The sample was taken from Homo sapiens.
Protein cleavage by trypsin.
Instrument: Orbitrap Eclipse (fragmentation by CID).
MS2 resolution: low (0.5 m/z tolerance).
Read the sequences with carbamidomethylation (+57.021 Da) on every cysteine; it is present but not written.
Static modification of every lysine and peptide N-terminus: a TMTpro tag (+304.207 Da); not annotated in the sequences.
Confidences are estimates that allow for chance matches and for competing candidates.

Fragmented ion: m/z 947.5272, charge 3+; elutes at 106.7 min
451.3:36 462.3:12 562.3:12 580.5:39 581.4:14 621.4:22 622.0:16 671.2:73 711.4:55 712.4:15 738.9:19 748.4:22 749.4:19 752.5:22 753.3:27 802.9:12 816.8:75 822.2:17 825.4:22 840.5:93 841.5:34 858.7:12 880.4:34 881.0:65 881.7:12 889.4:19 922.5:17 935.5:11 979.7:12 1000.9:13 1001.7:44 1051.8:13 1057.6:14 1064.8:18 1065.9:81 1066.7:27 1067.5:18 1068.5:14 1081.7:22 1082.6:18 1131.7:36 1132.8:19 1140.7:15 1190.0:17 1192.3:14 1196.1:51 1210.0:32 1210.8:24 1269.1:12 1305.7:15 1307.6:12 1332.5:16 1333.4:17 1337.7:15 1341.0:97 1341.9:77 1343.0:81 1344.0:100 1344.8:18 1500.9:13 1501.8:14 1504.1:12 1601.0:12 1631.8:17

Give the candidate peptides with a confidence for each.
- EFKVEVYQQQIEMEK [99%]

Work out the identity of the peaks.
451.3 = y1; 580.5 = y2; 711.4 = y3; 840.5 = y4; 1081.7 = y6; 1210.0 = y7; 1337.7 = y8; 1500.9 = y9; 621.4 = b5^2; 1341.0 = b6; 671.2 = b6^2; 1504.1 = b7; 752.5 = b7^2; 816.8 = b8^2; 881.0 = b9^2; 1065.9 = b12^2; 1196.1 = b14^2; 712.4 = y3 iso1; 841.5 = y4 iso1; 1082.6 = y6 iso1; 1210.8 = y7 iso1; 1341.9 = b6 iso1; 1501.8 = y9 iso1

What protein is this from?
Microtubule-actin cross-linking factor 1, isoforms 6/7 (MACF1, O94854), residues 2285 to 2299.